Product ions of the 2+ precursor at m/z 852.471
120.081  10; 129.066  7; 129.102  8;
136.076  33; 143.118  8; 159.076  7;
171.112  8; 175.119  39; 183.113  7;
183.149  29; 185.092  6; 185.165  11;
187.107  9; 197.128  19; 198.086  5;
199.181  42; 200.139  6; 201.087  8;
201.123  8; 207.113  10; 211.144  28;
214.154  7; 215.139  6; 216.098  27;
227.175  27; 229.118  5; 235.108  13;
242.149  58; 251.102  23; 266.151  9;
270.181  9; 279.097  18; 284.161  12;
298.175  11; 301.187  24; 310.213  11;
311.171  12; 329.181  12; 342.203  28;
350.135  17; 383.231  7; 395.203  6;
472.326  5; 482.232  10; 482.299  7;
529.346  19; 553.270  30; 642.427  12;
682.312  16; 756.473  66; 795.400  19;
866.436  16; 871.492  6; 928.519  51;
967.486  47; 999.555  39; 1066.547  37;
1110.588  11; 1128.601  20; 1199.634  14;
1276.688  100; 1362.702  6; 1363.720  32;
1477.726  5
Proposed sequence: AGLVSPIVTALEASGYR (0.99)
Modified residues: none | Formula: C76H126N20O24 | Calculated mass: 1702.9254 Da | Share of listed intensity explained: 45% | Cleavages seen: 13 of 16
Assigned peaks:
m/z 129.066: b2
m/z 136.076: imm(Y)
m/z 175.119: y1
m/z 198.086: internal ASG-H2O
m/z 214.154: a3
m/z 216.098: internal ASG
m/z 242.149: b3
m/z 266.151: internal VSP-H2O
m/z 270.181: internal GLV
m/z 284.161: internal VSP
m/z 298.175: internal SPI
m/z 310.213: internal PIV
m/z 395.203: y3
m/z 482.232: y4
m/z 482.299: internal PIVTA
m/z 553.270: y5
m/z 682.312: y6
m/z 795.400: y7
m/z 866.436: y8
m/z 967.486: y9
m/z 1066.547: y10
m/z 1276.688: y12
m/z 1363.720: y13

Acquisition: Taxonomy: Priestia megaterium NBRC 15308 = ATCC 14581. The study examines the expression of two isoleucyl-tRNA synthetase genes (ileS1, constitutive; ileS2, stress-induced and conferring mupirocin resistance) in Priestia megaterium. Cells were grown under control conditions and with mupirocin, and their proteomes were analysed. Experimental condition: strain: NBRC 15308 (ATCC 14581). The proteins underwent trypsin digestion. MS/MS acquired on Q Exactive.